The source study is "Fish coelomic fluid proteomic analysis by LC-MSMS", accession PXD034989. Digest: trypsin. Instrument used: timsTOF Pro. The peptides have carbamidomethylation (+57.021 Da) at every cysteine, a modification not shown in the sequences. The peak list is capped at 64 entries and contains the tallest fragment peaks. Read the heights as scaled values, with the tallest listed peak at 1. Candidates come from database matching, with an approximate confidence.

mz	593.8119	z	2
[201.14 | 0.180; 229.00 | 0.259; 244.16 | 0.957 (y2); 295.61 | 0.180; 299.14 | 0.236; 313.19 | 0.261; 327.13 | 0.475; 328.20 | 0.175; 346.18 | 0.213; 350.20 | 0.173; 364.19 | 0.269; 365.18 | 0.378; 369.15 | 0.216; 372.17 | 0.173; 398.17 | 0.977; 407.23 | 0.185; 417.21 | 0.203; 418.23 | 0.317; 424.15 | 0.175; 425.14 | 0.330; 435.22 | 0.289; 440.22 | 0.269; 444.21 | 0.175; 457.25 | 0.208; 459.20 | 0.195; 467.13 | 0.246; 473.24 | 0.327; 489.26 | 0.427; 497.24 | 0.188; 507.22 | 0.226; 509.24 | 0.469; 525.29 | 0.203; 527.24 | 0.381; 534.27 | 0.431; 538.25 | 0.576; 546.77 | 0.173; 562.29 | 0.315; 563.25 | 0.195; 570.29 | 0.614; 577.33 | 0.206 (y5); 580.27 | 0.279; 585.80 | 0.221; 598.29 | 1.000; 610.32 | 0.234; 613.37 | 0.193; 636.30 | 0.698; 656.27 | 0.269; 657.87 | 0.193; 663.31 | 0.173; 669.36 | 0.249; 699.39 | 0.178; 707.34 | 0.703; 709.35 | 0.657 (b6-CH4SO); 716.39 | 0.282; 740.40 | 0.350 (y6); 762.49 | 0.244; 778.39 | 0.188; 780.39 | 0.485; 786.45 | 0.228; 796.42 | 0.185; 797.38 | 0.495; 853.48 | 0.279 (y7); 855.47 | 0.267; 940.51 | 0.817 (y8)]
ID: M[+15.9949]VSLYYAVPK
Confidence: probable
Other contenders: n/a
Modified residues: oxidation on M1
Molecular formula: C56H87N11O15S
Theoretical neutral mass: 1185.6104 Da
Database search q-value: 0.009
Residues the ladder does not order: M1-V2, Y6-V8, P9-K10